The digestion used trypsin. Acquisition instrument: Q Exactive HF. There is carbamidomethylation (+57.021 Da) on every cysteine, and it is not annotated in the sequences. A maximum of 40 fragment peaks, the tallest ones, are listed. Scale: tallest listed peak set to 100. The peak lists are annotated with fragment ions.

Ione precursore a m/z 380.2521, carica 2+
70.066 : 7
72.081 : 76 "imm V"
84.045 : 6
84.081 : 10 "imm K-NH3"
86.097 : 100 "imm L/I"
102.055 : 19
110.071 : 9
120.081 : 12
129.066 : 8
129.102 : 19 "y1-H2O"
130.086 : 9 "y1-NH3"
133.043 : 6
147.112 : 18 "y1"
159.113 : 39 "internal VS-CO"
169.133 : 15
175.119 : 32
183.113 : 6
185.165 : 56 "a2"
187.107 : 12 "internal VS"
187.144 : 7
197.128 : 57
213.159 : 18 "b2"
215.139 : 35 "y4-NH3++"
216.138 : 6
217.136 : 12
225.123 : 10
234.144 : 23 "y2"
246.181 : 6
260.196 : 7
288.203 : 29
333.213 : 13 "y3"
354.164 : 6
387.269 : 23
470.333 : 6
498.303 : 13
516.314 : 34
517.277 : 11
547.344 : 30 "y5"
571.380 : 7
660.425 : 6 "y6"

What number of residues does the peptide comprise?
Length: 7 residues.

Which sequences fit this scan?
VLTLVSK [99%]

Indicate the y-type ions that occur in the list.
y1, y2, y3, y5 and y6.